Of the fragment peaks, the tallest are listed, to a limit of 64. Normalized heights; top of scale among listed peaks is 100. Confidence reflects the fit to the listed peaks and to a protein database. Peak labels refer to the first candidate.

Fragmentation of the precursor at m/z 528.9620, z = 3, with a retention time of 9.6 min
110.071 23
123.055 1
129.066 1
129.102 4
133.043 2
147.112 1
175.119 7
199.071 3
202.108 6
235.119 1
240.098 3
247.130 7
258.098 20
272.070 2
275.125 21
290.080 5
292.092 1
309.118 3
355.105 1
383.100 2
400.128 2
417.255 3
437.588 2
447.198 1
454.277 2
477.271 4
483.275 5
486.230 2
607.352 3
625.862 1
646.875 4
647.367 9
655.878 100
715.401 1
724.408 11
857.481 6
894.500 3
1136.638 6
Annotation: 175.119 -> y1 +R, 417.255 -> y4 +GGK, 857.481 -> y8, 607.352 -> y11^2 +SIR, 655.878 -> y12^2 +P, 437.588 -> y12^3, 724.408 -> y13^2 +H, 483.275 -> y13^3, 275.125 -> b2 +HH, 646.875 -> y12-H2O^2, 647.367 -> y12-NH3^2, 715.401 -> y13-H2O^2, 247.130 -> a2, 235.119 -> internal HP, 454.277 -> internal PSIR, 110.071 -> imm H
Plausible peptides: {"HHPSIRPTLEGGKR": "fairly confident"}
PTMs: none
Chemical formula: C68H113N25O19
Theoretical neutral mass: 1583.8645 Da
Backbone bonds with an ion: 6 of 13
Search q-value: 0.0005
Protein: Electron transfer flavoprotein-ubiquinone oxidoreductase, mitochondrial (ETFDH, Q16134)
Protein positions: 345-358
Organism: Homo sapiens

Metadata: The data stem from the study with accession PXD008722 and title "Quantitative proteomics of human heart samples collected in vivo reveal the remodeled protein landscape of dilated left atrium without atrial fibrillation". This sample is of Homo sapiens origin. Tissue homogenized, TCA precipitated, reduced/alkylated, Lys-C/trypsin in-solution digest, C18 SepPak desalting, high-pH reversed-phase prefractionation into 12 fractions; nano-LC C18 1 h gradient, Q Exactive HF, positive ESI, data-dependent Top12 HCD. Recorded for this sample: material: right atrium biopsy; clinical group: mitral valve regurgitation; fraction: 3. Proteins were proteolysed with trypsin. Fragmentation used: HCD.